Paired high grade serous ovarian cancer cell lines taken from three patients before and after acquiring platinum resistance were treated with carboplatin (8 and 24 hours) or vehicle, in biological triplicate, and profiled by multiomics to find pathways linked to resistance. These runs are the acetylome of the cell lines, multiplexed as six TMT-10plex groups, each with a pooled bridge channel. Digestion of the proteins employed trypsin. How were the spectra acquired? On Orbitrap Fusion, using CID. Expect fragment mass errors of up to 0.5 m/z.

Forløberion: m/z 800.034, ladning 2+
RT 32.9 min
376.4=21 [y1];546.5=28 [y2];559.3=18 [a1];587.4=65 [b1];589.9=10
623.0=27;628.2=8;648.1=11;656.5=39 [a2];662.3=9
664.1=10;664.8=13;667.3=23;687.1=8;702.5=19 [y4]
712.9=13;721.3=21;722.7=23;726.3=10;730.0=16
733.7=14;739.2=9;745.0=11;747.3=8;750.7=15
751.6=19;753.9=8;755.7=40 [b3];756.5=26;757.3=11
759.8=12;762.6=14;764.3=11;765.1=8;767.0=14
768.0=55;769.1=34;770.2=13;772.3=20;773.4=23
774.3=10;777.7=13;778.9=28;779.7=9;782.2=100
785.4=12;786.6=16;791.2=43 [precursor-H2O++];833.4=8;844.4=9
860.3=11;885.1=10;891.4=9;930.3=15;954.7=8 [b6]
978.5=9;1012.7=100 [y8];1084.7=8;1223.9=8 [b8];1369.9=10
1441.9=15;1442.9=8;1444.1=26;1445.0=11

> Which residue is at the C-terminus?
Lysine, symbol K.

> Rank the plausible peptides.
[TMT6plex]-K[TMT6plex]PAAAGVK[Acetyl]K[TMT6plex]
Estimated probability: 0.99
Not ruled out: none

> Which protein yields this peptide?
Histone H1.5 (H1-5, P16401), residues 161 to 169.

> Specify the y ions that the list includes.
y1, y2, y4 and y8.

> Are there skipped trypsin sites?
Missed cleavages: none.

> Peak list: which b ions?
b1, b3, b6 and b8.